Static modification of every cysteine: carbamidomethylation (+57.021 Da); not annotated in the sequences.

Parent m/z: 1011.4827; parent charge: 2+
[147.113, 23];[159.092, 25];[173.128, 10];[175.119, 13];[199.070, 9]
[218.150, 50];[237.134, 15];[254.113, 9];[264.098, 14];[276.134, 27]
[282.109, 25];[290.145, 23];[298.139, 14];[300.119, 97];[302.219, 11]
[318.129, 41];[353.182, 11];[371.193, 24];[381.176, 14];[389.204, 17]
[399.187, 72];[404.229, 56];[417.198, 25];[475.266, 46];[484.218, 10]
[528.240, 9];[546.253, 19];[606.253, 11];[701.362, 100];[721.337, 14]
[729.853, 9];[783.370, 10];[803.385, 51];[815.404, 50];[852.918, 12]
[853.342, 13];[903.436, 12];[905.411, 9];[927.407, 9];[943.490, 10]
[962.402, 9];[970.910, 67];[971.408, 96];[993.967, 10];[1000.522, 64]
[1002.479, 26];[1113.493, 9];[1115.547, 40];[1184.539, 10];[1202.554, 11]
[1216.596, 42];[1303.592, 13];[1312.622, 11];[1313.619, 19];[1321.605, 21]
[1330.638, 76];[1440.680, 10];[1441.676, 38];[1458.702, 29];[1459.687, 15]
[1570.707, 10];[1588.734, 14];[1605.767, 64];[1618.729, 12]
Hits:
1. ESTVFQNTDGKNPEAWAK, probability 99%
Mass error: +0.9 ppm
Residues the ladder does not order: E1-S2, P13-E14
Ion assignments: y1 = 147.113, imm(W) = 159.092, b2-H2O = 199.070, y2 = 218.150, int FQ = 276.134, int PEA = 298.139, b3-H2O = 300.119, b3 = 318.129, a4 = 389.204, b4-H2O = 399.187, y3 = 404.229, b4 = 417.198, y4 = 475.266, int PEAW = 484.218, b5-H2O = 546.253, y6 = 701.362, y13-NH3 2+ = 721.337, y13 2+ = 729.853, y14 2+ = 803.385, y7 = 815.404, y15 2+ = 852.918, y16 2+ = 903.436, y8 = 943.490, y9 = 1000.522, precursor-H2O 2+ = 1002.479, y10 = 1115.547, y11 = 1216.596, b12-H2O = 1303.592, y12-H2O = 1312.622, y12-NH3 = 1313.619, b12 = 1321.605, y12 = 1330.638, y13-H2O = 1440.680, y13-NH3 = 1441.676, y13 = 1458.702, y14-NH3 = 1588.734, y14 = 1605.767, b15 = 1618.729

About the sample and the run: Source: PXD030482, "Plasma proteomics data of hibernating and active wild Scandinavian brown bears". Derived from Ursus arctos arctos. Proteolysis was carried out with trypsin. MS/MS on Q Exactive HF, fragmentation by HCD.